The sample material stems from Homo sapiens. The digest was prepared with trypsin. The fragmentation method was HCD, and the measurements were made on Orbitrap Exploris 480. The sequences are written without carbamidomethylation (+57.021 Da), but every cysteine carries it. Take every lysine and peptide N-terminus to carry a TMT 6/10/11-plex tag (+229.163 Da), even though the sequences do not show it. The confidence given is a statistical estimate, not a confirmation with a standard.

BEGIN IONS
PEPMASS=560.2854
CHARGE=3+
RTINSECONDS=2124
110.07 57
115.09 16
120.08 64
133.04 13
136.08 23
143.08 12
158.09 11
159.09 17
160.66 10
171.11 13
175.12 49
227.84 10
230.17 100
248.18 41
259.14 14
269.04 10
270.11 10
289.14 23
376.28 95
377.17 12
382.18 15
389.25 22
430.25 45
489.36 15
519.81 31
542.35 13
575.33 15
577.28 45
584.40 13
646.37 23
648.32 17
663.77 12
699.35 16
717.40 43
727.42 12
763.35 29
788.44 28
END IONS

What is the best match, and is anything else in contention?
#1 AEM[+15.9949]ADQAAAWLTR, 0.99

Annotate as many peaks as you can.
ion	m/z
y1	175.12
y3	389.25
y4	575.33
y5	646.37
y6	717.40
y7	788.44
b2	430.25
b3	577.28
b4	648.32
b5	763.35
y1-NH3	158.09
y2-NH3	259.14
b5-CH4SO	699.35
W immonium	159.09
tag ion	230.17

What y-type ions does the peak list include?
y1, y3, y4, y5, y6 and y7.

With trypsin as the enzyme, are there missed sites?
Zero.

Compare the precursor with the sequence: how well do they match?
A theoretical m/z of 560.2855 puts the error at -0.2 ppm.

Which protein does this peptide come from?
Complement C4-B (C4B, P0C0L5), residues 1279 to 1291.